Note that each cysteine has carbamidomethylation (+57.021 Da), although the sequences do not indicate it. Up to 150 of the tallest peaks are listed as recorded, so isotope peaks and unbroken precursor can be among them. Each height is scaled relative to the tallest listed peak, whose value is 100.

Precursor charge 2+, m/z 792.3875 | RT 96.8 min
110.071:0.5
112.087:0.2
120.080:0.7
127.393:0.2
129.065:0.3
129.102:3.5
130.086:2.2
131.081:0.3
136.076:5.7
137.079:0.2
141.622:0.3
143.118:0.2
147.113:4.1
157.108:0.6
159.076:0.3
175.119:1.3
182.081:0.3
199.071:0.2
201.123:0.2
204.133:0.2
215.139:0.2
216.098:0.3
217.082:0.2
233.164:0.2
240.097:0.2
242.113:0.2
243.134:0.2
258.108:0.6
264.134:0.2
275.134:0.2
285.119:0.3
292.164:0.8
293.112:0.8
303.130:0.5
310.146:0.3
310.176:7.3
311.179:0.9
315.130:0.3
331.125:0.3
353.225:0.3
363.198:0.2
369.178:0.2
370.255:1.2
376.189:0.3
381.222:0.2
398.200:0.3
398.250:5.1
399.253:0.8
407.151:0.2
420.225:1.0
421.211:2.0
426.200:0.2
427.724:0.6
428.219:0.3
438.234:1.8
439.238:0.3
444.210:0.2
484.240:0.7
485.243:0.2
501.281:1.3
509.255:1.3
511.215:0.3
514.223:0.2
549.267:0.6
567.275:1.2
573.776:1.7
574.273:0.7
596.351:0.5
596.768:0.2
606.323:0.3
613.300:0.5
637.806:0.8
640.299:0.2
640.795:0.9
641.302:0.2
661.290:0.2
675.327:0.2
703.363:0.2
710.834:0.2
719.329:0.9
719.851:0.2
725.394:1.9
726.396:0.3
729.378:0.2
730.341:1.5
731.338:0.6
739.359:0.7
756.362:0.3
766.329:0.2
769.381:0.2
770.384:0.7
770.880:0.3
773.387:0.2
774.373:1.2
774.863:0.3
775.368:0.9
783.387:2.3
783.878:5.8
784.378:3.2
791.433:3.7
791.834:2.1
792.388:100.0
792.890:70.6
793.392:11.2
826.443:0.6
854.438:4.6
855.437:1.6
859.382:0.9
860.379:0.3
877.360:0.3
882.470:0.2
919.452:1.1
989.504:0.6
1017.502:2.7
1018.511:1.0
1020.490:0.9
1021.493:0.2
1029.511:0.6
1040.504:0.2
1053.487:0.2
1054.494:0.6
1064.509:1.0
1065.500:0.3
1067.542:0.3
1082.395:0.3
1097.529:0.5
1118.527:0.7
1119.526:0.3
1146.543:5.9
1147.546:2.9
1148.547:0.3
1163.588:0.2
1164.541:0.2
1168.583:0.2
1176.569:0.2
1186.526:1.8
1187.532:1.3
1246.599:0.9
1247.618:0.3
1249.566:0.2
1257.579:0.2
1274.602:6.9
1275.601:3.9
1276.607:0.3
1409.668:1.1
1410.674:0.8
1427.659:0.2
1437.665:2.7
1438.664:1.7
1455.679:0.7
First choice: RAGIPTEEYEQYK
Reliability: 99%
Precursor error: -1.4 ppm; Measured neutral mass: 1582.760 Da
Assigned peaks: y1+ 147.113, y2+ 310.176, y3+ 438.234, y4+ 567.275, y5+ 730.341, y6+ 859.382, y9+ 1186.526, y12+ 1427.659, b4+ 398.250, b6+ 596.351, b7+ 725.394, b7++ 363.198, b8+ 854.438, b8++ 427.724, b9+ 1017.502, b9++ 509.255, b10+ 1146.543, b10++ 573.776, b11+ 1274.602, b11++ 637.806, b12+ 1437.665, b12++ 719.329, y1-H2O+ 129.102, y1-NH3+ 130.086, y2-H2O+ 292.164, y3-H2O+ 420.225, y3-NH3+ 421.211, y4-H2O+ 549.267, y12-H2O+ 1409.668, b4-NH3+ 381.222, b11-NH3+ 1257.579, a4+ 370.255, a8+ 826.443, a9+ 989.504, a11+ 1246.599, p-H2O++ 783.387, p-NH3++ 783.878, p++ 792.388, int. AG 129.065, int. EQ-H2O 240.097, int. EQ 258.108, int. EY 293.112, imm(R-NH3) 112.087, imm(Y) 136.076, imm(Y) 13C 137.079, y2+ 13C 311.179, b4+ 13C 399.253, y3+ 13C 439.238, b10++ 13C 574.273, b7+ 13C 726.396, y5+ 13C 731.338, p-NH3++ 13C 784.378, p++ 13C 792.890, p++ 13C2 793.392, b8+ 13C 855.437, y6+ 13C 860.379, b9+ 13C 1018.511, b10+ 13C 1147.546, b10+ 13C2 1148.547, y9+ 13C 1187.532, b11+ 13C 1275.601, b11+ 13C2 1276.607, y12-H2O+ 13C 1410.674, b12+ 13C 1438.664

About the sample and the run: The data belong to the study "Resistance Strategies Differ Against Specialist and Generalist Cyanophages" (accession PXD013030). The sample: organism: Synechococcus; treatment: cyanophage infection. enzyme=trypsin. Acquisition: HCD on Q Exactive.